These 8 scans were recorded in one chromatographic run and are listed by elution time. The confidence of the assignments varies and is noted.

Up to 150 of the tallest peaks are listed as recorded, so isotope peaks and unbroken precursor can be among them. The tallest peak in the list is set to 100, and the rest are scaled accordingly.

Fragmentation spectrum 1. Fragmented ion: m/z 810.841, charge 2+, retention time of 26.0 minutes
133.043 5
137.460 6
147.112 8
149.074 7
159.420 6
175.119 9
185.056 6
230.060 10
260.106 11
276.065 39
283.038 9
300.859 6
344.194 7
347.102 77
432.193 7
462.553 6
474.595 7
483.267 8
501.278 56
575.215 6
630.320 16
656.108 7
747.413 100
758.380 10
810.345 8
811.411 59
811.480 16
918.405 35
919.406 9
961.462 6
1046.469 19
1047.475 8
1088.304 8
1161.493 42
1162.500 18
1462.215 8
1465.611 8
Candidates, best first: {"C(+57.02)DAIDQC(+57.02)QEPQTR": "99%"}
Species: Sparus aurata | Precursor neutral mass: 1619.667 Da
Matched peaks:
175.12	y1
501.28	y4
630.32	y5
758.38	y6
918.41	y7
1046.47	y8
1161.49	y9
276.07	b2
347.10	b3
575.22	b5
483.27	y4-H2O
133.04	a1
919.41	y7 13C
1047.48	y8 13C
1162.50	y9 13C

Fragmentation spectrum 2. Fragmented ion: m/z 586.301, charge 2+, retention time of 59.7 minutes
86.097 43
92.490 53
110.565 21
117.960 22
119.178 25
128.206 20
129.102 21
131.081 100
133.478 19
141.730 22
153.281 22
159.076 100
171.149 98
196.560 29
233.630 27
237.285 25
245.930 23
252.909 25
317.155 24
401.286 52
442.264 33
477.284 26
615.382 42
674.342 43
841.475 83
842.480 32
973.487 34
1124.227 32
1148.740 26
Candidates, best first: {"SAGDPEVDIIR": "90%"}
Species: Sparus aurata | Precursor neutral mass: 1170.587 Da
Matched peaks:
401.29	y3
615.38	y5
841.48	y7
159.08	b2
131.08	a2
86.10	imm(L/I)
842.48	y7 13C

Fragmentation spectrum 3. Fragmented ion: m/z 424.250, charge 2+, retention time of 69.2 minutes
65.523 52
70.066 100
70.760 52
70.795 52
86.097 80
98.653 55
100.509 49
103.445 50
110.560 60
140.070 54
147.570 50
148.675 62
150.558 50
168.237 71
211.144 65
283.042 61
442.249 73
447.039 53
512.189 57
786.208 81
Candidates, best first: {"LPFTLEK": "60%", "something unlisted": "40%"}
Precursor neutral mass: 846.485 Da
Matched peaks:
211.14	b2
70.07	imm(P)
86.10	imm(L/I)

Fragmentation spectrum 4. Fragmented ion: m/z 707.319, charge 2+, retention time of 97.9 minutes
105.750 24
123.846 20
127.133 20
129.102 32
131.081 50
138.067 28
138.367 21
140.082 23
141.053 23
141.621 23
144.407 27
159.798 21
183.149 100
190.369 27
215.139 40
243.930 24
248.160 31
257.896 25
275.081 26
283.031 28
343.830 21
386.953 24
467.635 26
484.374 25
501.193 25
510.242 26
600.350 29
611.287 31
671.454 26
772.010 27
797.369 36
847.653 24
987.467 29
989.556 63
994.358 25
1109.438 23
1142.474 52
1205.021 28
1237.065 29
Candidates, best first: {"SAINC(+57.02)AWTMMTK": "90%"}
Species: Sparus aurata | Precursor neutral mass: 1412.623 Da
Matched peaks:
248.16	y2
510.24	y4
611.29	y5
797.37	y6
1142.47	y9
129.10	y1-H2O
131.08	a2

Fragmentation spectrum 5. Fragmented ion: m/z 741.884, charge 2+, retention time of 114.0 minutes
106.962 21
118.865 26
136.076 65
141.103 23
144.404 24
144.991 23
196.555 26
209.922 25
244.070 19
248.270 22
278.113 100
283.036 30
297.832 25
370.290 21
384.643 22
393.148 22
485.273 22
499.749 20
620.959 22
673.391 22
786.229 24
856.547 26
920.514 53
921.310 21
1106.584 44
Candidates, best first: {"YNVADGYDIALLR": "90%"}
Species: Sparus aurata | Precursor neutral mass: 1481.753 Da
Matched peaks:
920.51	y8
1106.58	y10
278.11	b2
136.08	imm(Y)

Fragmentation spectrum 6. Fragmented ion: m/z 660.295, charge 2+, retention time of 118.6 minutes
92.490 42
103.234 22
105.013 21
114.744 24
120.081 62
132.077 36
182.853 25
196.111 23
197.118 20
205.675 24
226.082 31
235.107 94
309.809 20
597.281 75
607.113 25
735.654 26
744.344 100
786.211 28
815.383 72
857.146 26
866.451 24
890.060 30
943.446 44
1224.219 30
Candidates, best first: {"DFNQAFGFMSR": "90%"}
Species: Sparus aurata | Precursor neutral mass: 1318.575 Da
Matched peaks:
597.28	y5
744.34	y6
815.38	y7
943.45	y8
235.11	a2
120.08	imm(F)

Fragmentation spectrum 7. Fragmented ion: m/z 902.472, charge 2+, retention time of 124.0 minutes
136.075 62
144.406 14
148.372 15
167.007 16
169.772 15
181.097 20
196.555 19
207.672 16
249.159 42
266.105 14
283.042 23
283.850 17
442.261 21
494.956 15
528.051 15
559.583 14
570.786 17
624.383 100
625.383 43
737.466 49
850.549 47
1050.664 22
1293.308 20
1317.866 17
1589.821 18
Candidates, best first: {"YIDSDC(+57.02)SLLLPAPLAR": "90%"}
Species: Sparus aurata | Precursor neutral mass: 1802.929 Da
Matched peaks:
624.38	y6
737.47	y7
850.55	y8
1050.66	y10
249.16	a2
136.08	imm(Y)
625.38	y6 13C

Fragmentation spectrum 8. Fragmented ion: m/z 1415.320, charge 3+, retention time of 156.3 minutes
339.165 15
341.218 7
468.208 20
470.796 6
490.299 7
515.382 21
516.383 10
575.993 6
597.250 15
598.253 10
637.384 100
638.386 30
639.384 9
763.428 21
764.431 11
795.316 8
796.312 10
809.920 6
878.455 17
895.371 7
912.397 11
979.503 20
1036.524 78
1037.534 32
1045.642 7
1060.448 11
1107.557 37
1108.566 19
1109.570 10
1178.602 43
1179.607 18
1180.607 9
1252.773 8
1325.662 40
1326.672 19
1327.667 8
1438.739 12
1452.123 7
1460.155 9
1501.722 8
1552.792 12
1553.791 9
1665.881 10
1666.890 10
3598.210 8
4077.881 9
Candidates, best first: {"(-17.03)-QNLEESEVTNSYFHDDNLMETVLNLFAAGTDTTATTLR": "90%"}
Species: Sparus aurata | Precursor neutral mass: 4242.938 Da
Matched peaks:
490.30	y4
763.43	y7
878.46	y8
979.50	y9
1036.52	y10
1107.56	y11
1178.60	y12
1325.66	y13
1438.74	y14
1552.79	y15
1665.88	y16
339.17	b3
468.21	b4
597.25	b5
912.40	b8
1460.16	b25++
795.32	b7-H2O
895.37	b8-NH3
341.22	internal LNL
598.25	b5 13C
764.43	y7 13C
1037.53	y10 13C
1108.57	y11 13C
1109.57	y11 13C2
1179.61	y12 13C
1180.61	y12 13C2
1326.67	y13 13C
1327.67	y13 13C2
1553.79	y15 13C
1666.89	y16 13C

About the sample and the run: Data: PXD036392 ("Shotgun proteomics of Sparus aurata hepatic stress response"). The sample originates from Sparus aurata. Experimental condition: material: liver; trial: net handling; time: 45 days. Protein cleavage by trypsin. Measurements were performed with Q Exactive as the instrument.